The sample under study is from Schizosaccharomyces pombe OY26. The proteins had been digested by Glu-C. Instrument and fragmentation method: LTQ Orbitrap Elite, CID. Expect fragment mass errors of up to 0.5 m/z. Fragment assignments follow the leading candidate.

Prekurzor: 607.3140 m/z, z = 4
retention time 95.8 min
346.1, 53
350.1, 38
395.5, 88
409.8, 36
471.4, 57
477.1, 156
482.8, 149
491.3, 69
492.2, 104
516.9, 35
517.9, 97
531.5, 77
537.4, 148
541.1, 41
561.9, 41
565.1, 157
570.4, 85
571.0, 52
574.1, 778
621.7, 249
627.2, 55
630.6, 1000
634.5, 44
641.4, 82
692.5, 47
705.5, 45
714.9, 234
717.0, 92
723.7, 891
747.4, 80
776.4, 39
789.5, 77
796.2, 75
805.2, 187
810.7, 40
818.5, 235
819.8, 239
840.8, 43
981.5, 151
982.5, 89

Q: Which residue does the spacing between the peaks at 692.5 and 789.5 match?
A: That is a gap of 97.0, so it matches proline (P) (residue mass 97.1).

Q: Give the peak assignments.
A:
mz,ion
492.2,y4
692.5,y6
789.5,y7
395.5,y7^2
516.9,y9^2
574.1,y10^2
630.6,y11^2
723.7,y12^2
482.8,y12^3
805.2,y13^2
717.0,y19^3
634.5,b6
747.4,b7
818.5,b8
409.8,b8^2
981.5,b9
491.3,b9^2
517.9,b13^3
819.8,b14^2
982.5,b9 13C

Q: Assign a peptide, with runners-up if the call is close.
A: YDGKAVLAYWLNRSPSISKEE
Conf.: confident

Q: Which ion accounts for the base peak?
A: m/z 630.6 is identified as y11^2, representing the last 11 residues (LNRSPSISKEE), charge 2+.

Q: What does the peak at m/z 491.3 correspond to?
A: m/z 491.3, ion b9^2, the first 9 residues (YDGKAVLAY), charge 2+.

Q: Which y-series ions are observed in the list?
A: y4, y6, y7, y9, y10, y11, y12, y13 and y19.

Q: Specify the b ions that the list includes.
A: b6, b7, b8, b9, b13 and b14.